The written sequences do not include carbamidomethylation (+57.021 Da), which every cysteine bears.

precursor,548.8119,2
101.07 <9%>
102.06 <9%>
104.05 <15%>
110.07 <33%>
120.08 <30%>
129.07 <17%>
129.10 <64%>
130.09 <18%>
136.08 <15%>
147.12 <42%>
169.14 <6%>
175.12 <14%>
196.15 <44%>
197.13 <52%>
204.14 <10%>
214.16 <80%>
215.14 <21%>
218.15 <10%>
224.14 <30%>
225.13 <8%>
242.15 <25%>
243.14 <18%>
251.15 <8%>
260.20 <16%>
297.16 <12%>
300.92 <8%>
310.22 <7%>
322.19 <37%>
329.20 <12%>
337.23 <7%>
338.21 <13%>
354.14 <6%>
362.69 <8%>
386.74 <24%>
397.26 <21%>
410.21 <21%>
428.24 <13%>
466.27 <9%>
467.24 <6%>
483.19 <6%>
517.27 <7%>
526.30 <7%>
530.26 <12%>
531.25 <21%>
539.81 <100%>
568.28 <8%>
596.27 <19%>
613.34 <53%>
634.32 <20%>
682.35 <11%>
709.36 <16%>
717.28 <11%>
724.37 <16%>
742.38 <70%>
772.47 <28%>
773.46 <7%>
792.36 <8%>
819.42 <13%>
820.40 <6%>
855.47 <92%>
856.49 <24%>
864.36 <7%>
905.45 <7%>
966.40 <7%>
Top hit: QIIESEHLK
Match confidence: 0.99
PTMs: none; Intensity explained: 61%; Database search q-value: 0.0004; From protein: Guanylate kinase (gmk, A0A2R8A0N4); Position in protein: 181-189; Measured neutral mass: 1095.609 Da
Annotated peaks:
a1 101.07
Imm-E 102.06
Imm-H 110.07
y1-H2O 129.10
y1-NH3 130.09
y1 147.12
a2 214.16
IE-CO internal 215.14
b2-H2O 224.14
b2-NH3 225.13
b2 242.15
IE internal 243.14
HL internal 251.15
y2 260.20
b3-H2O 337.23
b3-NH3 338.21
SEH internal 354.14
y6-H2O++ 362.69
y3 397.26
b7-H2O++ 410.21
y7++ 428.24
b4-H2O 466.27
ESEH internal 483.19
y4 526.30
p-H2O++ 539.81
y5 613.34
b6-H2O 682.35
y6-H2O 724.37
y6 742.38
b7-NH3 820.40
y7 855.47

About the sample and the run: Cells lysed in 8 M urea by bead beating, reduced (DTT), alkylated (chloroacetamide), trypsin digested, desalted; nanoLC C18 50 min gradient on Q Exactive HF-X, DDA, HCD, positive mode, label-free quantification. Sample details: material: bacterial cells; medium: meat simulation medium; time: exponential growth phase. The digesting enzyme was trypsin. Setup: Q Exactive HF-X, HCD.